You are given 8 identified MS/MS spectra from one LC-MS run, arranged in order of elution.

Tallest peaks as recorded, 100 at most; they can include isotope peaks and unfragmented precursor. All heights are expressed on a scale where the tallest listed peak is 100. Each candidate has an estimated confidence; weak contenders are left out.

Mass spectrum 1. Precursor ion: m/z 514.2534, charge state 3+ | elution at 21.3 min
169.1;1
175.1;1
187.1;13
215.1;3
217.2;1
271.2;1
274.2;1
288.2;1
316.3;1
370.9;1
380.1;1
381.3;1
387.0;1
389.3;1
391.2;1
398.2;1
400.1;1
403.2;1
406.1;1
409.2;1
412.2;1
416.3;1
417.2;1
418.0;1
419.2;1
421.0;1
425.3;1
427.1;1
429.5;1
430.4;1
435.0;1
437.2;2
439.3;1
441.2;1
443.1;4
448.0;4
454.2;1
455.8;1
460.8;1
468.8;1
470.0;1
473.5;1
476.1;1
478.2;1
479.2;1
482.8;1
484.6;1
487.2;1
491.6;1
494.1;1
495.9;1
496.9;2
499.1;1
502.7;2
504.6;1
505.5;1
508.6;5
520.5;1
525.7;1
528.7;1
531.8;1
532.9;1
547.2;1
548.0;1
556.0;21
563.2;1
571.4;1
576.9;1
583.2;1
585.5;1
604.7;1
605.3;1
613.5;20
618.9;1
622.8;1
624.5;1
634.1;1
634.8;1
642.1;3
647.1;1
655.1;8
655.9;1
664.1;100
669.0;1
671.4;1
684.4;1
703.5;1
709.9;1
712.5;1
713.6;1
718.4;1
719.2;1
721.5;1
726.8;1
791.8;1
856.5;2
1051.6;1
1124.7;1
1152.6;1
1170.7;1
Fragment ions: 448.0 -> y7++, 556.0 -> y9++, 613.5 -> y10++, 664.1 -> y11++, 443.1 -> y11+++, 215.1 -> b2, 655.1 -> y11-H2O++, 187.1 -> a2, 508.6 -> precursor-H2O+++
Possible sequences:
1. DVTDSENRAHQLR 90%
Modified residues: none; Precursor neutral mass: 1539.738 Da; Residues the ladder does not order: D1-V2, S5-E6, N7-R13

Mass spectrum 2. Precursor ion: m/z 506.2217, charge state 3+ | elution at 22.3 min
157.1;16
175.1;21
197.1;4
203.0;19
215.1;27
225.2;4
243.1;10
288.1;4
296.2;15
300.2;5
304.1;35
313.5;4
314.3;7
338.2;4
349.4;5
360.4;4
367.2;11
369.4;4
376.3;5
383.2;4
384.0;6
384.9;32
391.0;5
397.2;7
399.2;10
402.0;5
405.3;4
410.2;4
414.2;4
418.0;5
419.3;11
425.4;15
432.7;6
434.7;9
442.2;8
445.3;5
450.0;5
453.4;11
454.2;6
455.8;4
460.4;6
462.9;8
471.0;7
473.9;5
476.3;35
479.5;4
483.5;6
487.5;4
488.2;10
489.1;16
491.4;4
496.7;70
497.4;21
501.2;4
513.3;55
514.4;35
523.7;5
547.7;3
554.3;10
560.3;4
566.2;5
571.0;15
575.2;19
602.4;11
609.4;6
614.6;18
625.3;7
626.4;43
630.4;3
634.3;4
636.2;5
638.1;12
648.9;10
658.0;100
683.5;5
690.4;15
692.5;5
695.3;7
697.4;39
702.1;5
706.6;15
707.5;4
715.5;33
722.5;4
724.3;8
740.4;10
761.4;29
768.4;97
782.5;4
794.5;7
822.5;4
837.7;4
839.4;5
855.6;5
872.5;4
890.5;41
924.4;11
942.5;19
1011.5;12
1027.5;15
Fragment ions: 175.1 -> y1, 304.1 -> y2, 419.3 -> y3, 476.3 -> y4, 575.2 -> y5, 690.4 -> y6, 761.4 -> y7, 890.5 -> y8, 1027.5 -> y9, 571.0 -> y10++, 614.6 -> y11++, 658.0 -> y12++, 715.5 -> y13++, 203.0 -> b2, 414.2 -> b8++, 942.5 -> b9, 157.1 -> y1-H2O, 648.9 -> y12-H2O++, 924.4 -> b9-H2O, 462.9 -> b9-H2O++
Possible sequences:
1. SDSSLHEADVGDER 99%
Modified residues: none; Precursor neutral mass: 1515.643 Da; Residues the ladder does not order: none

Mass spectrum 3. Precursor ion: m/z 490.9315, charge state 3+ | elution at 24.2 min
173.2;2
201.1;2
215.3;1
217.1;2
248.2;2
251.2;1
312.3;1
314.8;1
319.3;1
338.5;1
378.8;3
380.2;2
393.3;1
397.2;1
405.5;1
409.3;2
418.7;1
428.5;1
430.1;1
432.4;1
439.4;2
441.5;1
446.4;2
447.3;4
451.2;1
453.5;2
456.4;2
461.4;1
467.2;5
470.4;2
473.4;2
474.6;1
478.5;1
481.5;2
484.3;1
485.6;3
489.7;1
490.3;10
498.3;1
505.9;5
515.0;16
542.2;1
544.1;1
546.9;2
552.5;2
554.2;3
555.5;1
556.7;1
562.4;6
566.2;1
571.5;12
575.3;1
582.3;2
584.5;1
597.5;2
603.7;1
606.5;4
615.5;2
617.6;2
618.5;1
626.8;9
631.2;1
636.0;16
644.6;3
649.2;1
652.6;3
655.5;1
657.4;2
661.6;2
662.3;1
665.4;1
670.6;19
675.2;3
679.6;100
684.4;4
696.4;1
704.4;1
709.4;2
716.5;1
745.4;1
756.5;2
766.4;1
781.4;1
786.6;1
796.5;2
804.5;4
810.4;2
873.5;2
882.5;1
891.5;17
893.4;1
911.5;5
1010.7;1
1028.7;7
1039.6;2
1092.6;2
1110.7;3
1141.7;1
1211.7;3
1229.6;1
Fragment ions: 447.3 -> y4, 804.5 -> y7, 891.5 -> y8, 1028.7 -> y9, 515.0 -> y9++, 571.5 -> y10++, 636.0 -> y11++, 679.6 -> y12++, 201.1 -> b2, 796.5 -> b7, 505.9 -> y9-H2O++, 626.8 -> y11-H2O++, 670.6 -> y12-H2O++
Possible sequences:
1. ISELHSELDKATK 99%
Modified residues: none; Precursor neutral mass: 1469.773 Da; Residues the ladder does not order: L8-D9, K10-K13

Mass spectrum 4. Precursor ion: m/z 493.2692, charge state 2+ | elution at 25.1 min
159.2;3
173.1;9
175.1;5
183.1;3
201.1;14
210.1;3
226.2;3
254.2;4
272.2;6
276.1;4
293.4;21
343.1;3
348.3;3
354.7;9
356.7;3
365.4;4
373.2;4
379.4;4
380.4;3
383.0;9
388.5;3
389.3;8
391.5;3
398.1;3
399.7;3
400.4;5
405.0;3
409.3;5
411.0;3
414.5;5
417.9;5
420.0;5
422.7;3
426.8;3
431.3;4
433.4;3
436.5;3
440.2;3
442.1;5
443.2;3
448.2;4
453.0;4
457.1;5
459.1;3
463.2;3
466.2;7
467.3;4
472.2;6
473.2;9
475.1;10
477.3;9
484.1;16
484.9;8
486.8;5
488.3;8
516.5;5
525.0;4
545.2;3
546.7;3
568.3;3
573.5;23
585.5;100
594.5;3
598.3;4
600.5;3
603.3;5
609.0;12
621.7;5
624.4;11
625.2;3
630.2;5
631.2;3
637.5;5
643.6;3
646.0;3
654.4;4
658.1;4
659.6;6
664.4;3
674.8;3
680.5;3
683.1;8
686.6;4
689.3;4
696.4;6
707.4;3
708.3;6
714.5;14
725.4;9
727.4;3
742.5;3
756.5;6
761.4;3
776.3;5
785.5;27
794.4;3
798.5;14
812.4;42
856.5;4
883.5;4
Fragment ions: 175.1 -> y1, 389.3 -> y3, 488.3 -> y4, 585.5 -> y5, 293.4 -> y5++, 714.5 -> y6, 785.5 -> y7, 856.5 -> y8, 201.1 -> b2, 272.2 -> b3, 696.4 -> y6-H2O, 183.1 -> b2-H2O, 254.2 -> b3-H2O, 173.1 -> a2
Possible sequences:
1. EAAEPVLTR 99%
Modified residues: none; Precursor neutral mass: 984.524 Da; Residues the ladder does not order: L7-T8

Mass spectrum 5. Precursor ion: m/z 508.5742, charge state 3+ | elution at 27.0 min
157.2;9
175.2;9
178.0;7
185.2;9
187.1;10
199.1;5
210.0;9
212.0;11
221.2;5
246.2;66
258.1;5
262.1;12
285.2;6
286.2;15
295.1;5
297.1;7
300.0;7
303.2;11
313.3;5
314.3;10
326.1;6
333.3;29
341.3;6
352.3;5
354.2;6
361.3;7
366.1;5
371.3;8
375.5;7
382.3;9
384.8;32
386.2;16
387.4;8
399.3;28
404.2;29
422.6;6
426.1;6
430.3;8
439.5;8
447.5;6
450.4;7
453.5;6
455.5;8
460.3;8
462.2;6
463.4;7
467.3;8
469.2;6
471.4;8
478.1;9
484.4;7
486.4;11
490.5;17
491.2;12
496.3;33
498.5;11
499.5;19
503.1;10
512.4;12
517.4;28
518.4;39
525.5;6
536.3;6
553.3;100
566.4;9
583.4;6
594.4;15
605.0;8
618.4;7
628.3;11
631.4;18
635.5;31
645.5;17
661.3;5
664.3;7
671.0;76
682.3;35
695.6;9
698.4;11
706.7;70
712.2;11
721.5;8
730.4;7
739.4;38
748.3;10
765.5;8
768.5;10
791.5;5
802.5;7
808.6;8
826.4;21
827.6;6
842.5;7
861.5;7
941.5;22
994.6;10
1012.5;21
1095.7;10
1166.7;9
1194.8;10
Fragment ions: 175.2 -> y1, 262.1 -> y2, 333.3 -> y3, 496.3 -> y4, 553.3 -> y5, 682.3 -> y6, 739.4 -> y7, 826.4 -> y8, 941.5 -> y9, 471.4 -> y9++, 1012.5 -> y10, 286.2 -> b3, 399.3 -> b4, 512.4 -> b5, 583.4 -> b6, 698.4 -> b7, 842.5 -> b9, 486.4 -> b10++, 157.2 -> y1-H2O, 536.3 -> y5-NH3, 664.3 -> y6-H2O, 566.4 -> b6-NH3, 258.1 -> a3, 484.4 -> a5, 827.6 -> y8 iso1
Possible sequences:
1. NGNIIADSGEGYASR 99%
Modified residues: none; Precursor neutral mass: 1522.701 Da; Residues the ladder does not order: N1-N3

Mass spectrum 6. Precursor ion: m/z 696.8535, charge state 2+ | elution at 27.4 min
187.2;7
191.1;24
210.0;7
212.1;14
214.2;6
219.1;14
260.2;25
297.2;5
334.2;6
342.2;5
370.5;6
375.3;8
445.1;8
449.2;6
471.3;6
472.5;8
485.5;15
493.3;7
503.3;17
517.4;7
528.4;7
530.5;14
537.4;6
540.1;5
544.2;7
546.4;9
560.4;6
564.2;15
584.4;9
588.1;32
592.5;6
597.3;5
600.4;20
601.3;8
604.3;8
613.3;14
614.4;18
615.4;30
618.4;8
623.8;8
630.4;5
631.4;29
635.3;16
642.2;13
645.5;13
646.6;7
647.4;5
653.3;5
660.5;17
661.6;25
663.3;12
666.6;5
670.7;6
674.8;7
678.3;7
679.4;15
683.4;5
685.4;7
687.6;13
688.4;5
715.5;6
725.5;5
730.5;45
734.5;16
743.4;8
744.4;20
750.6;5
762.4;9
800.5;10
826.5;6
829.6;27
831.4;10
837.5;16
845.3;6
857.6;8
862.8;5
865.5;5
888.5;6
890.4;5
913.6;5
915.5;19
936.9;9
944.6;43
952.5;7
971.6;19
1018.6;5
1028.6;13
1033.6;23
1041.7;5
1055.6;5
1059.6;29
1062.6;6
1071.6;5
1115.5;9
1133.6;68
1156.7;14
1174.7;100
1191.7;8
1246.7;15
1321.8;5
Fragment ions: 260.2 -> y2, 375.3 -> y3, 503.3 -> y4, 631.4 -> y5, 730.5 -> y6, 829.6 -> y7, 944.6 -> y8, 1059.6 -> y9, 530.5 -> y9++, 1174.7 -> y10, 588.1 -> y10++, 1321.8 -> y11, 661.6 -> y11++, 219.1 -> b2, 334.2 -> b3, 449.2 -> b4, 564.2 -> b5, 663.3 -> b6, 762.4 -> b7, 890.4 -> b8, 1018.6 -> b9, 1133.6 -> b10, 1246.7 -> b11, 623.8 -> b11++, 614.4 -> y5-NH3, 1041.7 -> y9-H2O, 1156.7 -> y10-H2O, 744.4 -> b7-H2O, 1115.5 -> b10-H2O, 191.1 -> a2
Possible sequences:
1. AFDDDVVQKDIK 99%
Modified residues: none; Precursor neutral mass: 1391.692 Da; Residues the ladder does not order: none

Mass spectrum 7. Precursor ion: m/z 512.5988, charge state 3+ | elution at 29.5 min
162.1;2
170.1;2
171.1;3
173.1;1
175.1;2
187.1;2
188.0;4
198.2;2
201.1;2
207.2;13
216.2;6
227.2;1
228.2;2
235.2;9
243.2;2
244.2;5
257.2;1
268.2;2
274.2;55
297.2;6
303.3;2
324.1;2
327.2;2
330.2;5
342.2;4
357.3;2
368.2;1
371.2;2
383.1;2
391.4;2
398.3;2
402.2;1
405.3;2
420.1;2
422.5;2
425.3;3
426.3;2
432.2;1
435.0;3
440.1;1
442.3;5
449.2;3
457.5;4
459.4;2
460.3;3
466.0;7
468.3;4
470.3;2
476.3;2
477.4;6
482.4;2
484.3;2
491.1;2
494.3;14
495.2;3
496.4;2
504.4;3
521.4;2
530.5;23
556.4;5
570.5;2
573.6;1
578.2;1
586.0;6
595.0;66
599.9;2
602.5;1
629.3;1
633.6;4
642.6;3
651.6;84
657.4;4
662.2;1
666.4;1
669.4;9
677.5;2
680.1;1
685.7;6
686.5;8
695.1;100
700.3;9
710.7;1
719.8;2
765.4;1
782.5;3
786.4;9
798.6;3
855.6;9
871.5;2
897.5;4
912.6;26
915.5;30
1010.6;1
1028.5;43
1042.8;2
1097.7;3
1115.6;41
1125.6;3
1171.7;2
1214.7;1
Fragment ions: 175.1 -> y1, 274.2 -> y2, 460.3 -> y4, 422.5 -> y7++, 466.0 -> y8++, 530.5 -> y9++, 595.0 -> y10++, 651.6 -> y11++, 695.1 -> y12++, 235.2 -> b2, 477.4 -> b4, 482.4 -> b8++, 442.3 -> y4-H2O, 556.4 -> y5-NH3, 912.6 -> y8-H2O, 330.2 -> b3-H2O, 459.4 -> b4-H2O, 207.2 -> a2
Possible sequences:
1. FSIEESNRLADVR 99%
Modified residues: none; Precursor neutral mass: 1534.775 Da; Residues the ladder does not order: N7-R8, A10-D11

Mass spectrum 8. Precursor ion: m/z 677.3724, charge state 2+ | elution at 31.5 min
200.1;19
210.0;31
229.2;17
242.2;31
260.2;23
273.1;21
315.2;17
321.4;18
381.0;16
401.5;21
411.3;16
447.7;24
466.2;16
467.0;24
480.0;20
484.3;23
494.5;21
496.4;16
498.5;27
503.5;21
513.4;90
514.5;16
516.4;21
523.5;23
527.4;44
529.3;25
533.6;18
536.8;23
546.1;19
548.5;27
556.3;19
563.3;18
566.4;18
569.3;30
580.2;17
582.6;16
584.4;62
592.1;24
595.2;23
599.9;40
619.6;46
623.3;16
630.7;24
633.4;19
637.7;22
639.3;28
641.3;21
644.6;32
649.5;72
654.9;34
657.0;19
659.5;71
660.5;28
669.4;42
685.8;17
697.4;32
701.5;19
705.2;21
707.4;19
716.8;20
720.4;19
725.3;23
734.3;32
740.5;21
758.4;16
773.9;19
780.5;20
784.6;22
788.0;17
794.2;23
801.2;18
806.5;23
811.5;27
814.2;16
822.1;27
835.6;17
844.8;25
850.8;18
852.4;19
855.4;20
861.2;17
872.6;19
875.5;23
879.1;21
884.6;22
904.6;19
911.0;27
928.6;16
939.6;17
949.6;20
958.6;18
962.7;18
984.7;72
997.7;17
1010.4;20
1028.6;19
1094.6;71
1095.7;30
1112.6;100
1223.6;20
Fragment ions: 260.2 -> y2, 513.4 -> y5, 584.4 -> y6, 697.4 -> y7, 984.7 -> y10, 1112.6 -> y11, 242.2 -> b2, 1094.6 -> b11, 639.3 -> b6-H2O, 514.5 -> y5 iso1, 1095.7 -> b11 iso1
Possible sequences:
1. IQQGDDLAPGVLK 95%
Modified residues: none; Precursor neutral mass: 1352.730 Da; Residues the ladder does not order: I1-Q2, G4-D6, P9-V11, L12-K13

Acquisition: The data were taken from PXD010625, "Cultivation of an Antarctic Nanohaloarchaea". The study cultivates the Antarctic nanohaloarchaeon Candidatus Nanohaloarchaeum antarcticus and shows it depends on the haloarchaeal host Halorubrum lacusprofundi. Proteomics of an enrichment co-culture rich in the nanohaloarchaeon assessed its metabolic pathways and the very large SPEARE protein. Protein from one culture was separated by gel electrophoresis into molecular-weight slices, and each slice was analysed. Digestion was done with trypsin. Note that the instrument was Orbitrap Fusion Lumos. MS2 resolution: low (0.5 m/z tolerance).